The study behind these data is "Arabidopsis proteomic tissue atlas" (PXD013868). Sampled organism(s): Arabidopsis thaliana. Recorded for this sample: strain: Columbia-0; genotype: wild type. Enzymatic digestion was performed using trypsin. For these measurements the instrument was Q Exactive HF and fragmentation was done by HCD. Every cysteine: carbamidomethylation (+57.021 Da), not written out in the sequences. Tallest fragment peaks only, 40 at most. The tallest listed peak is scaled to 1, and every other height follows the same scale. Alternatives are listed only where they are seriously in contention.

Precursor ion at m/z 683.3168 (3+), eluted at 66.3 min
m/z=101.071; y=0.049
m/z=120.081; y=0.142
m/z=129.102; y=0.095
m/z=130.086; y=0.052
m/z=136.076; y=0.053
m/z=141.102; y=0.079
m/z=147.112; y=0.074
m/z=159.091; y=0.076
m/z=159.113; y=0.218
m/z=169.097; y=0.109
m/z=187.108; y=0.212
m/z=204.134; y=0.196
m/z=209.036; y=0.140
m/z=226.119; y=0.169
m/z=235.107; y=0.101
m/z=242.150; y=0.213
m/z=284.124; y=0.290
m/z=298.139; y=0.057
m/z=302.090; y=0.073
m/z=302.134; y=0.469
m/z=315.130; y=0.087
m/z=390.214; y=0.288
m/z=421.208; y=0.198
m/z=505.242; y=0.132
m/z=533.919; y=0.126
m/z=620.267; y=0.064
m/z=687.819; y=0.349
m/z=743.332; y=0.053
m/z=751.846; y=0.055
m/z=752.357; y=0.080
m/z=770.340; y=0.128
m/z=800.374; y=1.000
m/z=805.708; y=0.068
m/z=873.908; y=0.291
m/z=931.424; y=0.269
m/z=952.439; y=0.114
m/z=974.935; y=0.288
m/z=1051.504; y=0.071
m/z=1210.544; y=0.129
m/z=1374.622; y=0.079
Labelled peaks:
* 147.112 = y1
* 204.134 = y2
* 390.214 = y3
* 505.242 = y4
* 620.267 = y5
* 1374.622 = y12
* 687.819 = y12^2
* 751.846 = y13^2
* 800.374 = y14^2
* 873.908 = y15^2
* 931.424 = y16^2
* 974.935 = y17^2
* 187.108 = b2
* 302.134 = b3
* 129.102 = y1-H2O
* 130.086 = y1-NH3
* 743.332 = y13-NH3^2
* 169.097 = b2-H2O
* 284.124 = b3-H2O
* 159.113 = a2
* 226.119 = internal PQ
* 101.071 = imm Q
* 120.081 = imm F
* 159.091 = imm W
Best hit: VSDFPQPSRADEVDDWGK
Probability correct: 99%
Theoretical neutral mass: 2046.9283 Da
Precursor error: +0.1 ppm
Intensity explained: 75%
Cleavages seen: 11 of 17
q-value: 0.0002
Order taken from the database: P7-V13